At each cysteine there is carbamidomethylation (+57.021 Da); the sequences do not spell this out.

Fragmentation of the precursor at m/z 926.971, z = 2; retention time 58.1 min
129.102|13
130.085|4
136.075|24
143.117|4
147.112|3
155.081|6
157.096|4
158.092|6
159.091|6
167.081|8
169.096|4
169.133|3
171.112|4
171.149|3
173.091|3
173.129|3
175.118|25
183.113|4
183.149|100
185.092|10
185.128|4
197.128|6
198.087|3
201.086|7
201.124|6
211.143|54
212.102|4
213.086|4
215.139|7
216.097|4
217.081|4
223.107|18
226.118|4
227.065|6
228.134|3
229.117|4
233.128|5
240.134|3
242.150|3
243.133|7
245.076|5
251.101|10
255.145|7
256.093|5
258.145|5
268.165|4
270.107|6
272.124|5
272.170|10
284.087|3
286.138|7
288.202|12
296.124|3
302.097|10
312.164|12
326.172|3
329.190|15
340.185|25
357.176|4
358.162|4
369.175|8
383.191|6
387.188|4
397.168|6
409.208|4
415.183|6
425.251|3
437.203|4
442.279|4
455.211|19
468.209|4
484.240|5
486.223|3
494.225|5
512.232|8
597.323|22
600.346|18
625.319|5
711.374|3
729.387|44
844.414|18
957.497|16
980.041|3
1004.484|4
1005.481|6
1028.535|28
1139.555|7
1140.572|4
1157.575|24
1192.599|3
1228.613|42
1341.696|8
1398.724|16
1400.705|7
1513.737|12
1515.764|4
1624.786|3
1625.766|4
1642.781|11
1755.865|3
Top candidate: PLEDGLAEAIDEGTIGPR [0.99]
Chemical formula: C79H129N21O30; Theoretical neutral mass: 1851.9214 Da; Bonds covered: 16 of 17; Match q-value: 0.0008; Neutral mass: 1851.927 Da; Residues the ladder does not order: G13-T14
Peak annotations: 175.118 (y1) | 272.170 (y2) | 329.190 (y3) | 442.279 (y4) | 600.346 (y6) | 729.387 (y7) | 844.414 (y8) | 957.497 (y9) | 1028.535 (y10) | 1157.575 (y11) | 1228.613 (y12) | 1341.696 (y13) | 1398.724 (y14) | 1513.737 (y15) | 1642.781 (y16) | 1755.865 (y17) | 211.143 (b2) | 340.185 (b3) | 455.211 (b4) | 512.232 (b5) | 625.319 (b6) | 158.092 (y1-NH3) | 255.145 (y2-NH3) | 312.164 (y3-NH3) | 425.251 (y4-NH3) | 711.374 (y7-H2O) | 1139.555 (y11-H2O) | 1624.786 (y16-H2O) | 1625.766 (y16-NH3) | 437.203 (b4-H2O) | 494.225 (b5-H2O) | 183.149 (a2) | 484.240 (a5) | 597.323 (a6) | 143.117 (internal GL-CO) | 155.081 (internal GP) | 171.112 (internal GL) | 173.091 (internal AE-CO) | 185.128 (internal LA) | 197.128 (internal TI-H2O) | 201.086 (internal AE) | 201.124 (internal ID-CO) | 215.139 (internal TI) | 217.081 (internal ED-CO) | 227.065 (internal ED-H2O) | 229.117 (internal ID) | 242.150 (internal GLA) | 243.133 (internal LE) | 245.076 (internal ED) | 268.165 (internal IGP) | 272.124 (internal AEA) | 284.087 (internal EDG-H2O) | 286.138 (internal DGL) | 302.097 (internal EDG) | 357.176 (internal DGLA) | 358.162 (internal LED) | 415.183 (internal LEDG)

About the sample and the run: Protein digestion was performed with trypsin. The data were collected using HCD fragmentation.